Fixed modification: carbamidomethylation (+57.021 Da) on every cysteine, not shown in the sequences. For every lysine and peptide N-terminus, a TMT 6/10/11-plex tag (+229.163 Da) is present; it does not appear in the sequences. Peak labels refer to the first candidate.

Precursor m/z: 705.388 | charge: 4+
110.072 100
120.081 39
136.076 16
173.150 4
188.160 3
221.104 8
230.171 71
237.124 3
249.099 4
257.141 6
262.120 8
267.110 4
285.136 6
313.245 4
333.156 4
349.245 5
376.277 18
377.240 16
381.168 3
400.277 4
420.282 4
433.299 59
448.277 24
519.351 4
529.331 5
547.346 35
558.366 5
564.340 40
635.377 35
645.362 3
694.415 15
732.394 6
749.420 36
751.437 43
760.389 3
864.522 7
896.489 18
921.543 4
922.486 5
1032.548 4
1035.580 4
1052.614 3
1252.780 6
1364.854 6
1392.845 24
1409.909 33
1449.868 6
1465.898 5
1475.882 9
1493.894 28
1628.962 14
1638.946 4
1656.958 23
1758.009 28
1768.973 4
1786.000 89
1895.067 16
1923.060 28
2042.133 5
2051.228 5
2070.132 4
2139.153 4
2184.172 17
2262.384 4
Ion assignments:
376.277  y1 +K
433.299  y2 +G
564.340  y3 +M
635.377  y4 +A
749.420  y5 +N
896.489  y6 +F
377.240  b1 +F
448.277  b2 +A
547.346  b3 +V
694.415  b4 +F
751.437  b5 +G
864.522  b6 +L
921.543  b7 +G
1035.580  b8 +N
1392.845  b9 +K
1493.894  b10 +T
1656.958  b11 +Y
1786.000  b12 +E
1923.060  b13 +H
2070.132  b14 +F
2184.172  b15 +N
732.394  y5-NH3
529.331  b3-H2O
1475.882  b10-H2O
1638.946  b11-H2O
1768.973  b12-NH3
349.245  a1
420.282  a2
519.351  a3
1364.854  a9
1465.898  a10
1628.962  a11
1758.009  a12
1895.067  a13
2042.133  a14
249.099  int(EH-H2O)
257.141  int(HF-CO)
262.120  int(FN)
267.110  int(EH)
285.136  int(HF)
333.156  int(FNA)
110.072  immonium H
120.081  immonium F
136.076  immonium Y
230.171  cleaved tag
Leading candidate: FAVFGLGNKTYEHFNAMGK (high, 99%)
Explained intensity: 90% | Protein: NADPH--cytochrome P450 reductase (POR, P16435) | Organism: Homo sapiens | Stretches of unproven order: none

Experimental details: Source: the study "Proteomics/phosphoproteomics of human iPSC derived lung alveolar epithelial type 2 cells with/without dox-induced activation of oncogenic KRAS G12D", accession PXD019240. The sample was obtained from Homo sapiens. The sample: strain: iPSC line with NKX2-1 GFP and SFTPC tdTomato reporters; material: iPSC-derived alveolar epithelial type 2 cells; genotype: doxycycline-inducible KRAS G12D in AAVS1; extract: whole proteome; tmt mix: doxycycline vs vehicle. The digesting enzyme was trypsin. Measurements were performed with Q Exactive HF-X as the instrument. Fragment m/z values are singly charged equivalents where a charge could be assigned, and as recorded otherwise.